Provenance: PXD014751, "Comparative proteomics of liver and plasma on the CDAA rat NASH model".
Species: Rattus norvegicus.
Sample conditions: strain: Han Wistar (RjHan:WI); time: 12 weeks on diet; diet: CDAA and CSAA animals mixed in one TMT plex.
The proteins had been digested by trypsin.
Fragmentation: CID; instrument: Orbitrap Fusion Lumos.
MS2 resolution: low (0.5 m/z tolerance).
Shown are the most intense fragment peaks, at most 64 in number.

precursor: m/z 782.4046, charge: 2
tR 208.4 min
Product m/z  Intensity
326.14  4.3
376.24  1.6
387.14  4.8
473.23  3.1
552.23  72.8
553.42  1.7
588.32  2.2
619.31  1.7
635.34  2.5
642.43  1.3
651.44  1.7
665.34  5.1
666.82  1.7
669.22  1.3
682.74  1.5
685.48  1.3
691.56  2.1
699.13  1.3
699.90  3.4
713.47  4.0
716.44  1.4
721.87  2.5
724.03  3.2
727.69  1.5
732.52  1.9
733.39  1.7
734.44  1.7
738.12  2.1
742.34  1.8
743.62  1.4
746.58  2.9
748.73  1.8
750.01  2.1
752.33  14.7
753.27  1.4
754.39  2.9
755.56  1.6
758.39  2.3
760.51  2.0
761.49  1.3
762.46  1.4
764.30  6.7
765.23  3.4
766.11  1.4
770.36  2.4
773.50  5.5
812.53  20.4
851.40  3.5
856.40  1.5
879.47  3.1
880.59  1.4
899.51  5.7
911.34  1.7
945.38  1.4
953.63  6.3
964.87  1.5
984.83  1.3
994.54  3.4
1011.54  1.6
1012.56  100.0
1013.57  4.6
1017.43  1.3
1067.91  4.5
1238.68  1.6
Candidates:
1) (+229.16)-QGANIVSLPEC(+57.02)F (99%)
PTMs: a TMT 6/10/11-plex tag on the N-terminus and carbamidomethylation on C11
Formula: C66[13C]4H111N16[15N]O21S
Monoisotopic mass: 1562.7966 Da
Mass error: -1.2 ppm
Share of listed intensity explained: 70%
Cleavages seen: 5 of 11
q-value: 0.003
Organism: Rattus norvegicus
Observed mass: 1562.795 Da
Order taken from the database: Q1-I5, P9-E10, C11-F12
Ion assignments: {"y2+": 326.14, "a2+": 387.14, "y4+": 552.23, "y4+ M+1": 553.42, "y5+": 665.34, "b5+": 713.47, "y6+": 752.33, "y6+ M+1": 753.27, "precursor-H2O++": 773.50, "b6+": 812.53, "y7+": 851.40, "b7+": 899.51, "b8-H2O+": 994.54, "b8+": 1012.56, "b8+ M+1": 1013.57}